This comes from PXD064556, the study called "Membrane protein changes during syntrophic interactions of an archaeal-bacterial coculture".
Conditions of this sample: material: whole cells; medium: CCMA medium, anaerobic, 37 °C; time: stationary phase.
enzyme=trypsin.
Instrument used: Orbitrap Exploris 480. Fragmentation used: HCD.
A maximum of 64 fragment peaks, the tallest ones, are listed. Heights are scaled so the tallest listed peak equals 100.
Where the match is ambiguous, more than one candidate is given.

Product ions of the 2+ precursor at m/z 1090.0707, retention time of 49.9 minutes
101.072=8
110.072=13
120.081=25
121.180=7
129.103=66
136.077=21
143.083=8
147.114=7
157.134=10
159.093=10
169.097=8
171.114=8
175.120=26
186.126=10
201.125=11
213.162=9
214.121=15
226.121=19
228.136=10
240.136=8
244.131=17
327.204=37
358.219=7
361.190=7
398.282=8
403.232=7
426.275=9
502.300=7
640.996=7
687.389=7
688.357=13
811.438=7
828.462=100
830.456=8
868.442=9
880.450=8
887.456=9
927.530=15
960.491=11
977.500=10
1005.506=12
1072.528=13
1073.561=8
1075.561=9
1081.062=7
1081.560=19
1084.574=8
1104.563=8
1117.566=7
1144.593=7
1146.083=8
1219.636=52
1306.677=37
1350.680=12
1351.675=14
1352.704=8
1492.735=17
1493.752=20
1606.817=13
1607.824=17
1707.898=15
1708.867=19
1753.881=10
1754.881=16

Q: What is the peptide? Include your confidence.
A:
1. VLNVFNWSEYVPQTVLDR [very high, 99%]

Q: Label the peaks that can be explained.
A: 175.120 y1 | 403.232 y3 | 502.300 y4 | 828.462 y7 | 927.530 y8 | 1219.636 y10 | 1306.677 y11 | 1492.735 y12 | 1606.817 y13 | 1753.881 y14 | 213.162 b2 | 327.204 b3 | 426.275 b4 | 687.389 b6 | 960.491 b8 | 1351.675 b11 | 811.438 y7-NH3 | 1073.561 y9-NH3 | 868.442 y14-H2O++ | 1072.528 b9-NH3 | 398.282 a4 | 1081.062 prec-H2O++ | 1081.560 prec-NH3++ | 186.126 int(NV-CO) | 201.125 int(TV) | 214.121 int(NV) | 226.121 int(PQ) | 228.136 int(LN) | 361.190 int(NVF) | 101.072 imm Q | 120.081 imm F | 136.077 imm Y | 159.093 imm W | 1493.752 y12 iso1 | 1607.824 y13 iso1 | 1754.881 y14 iso1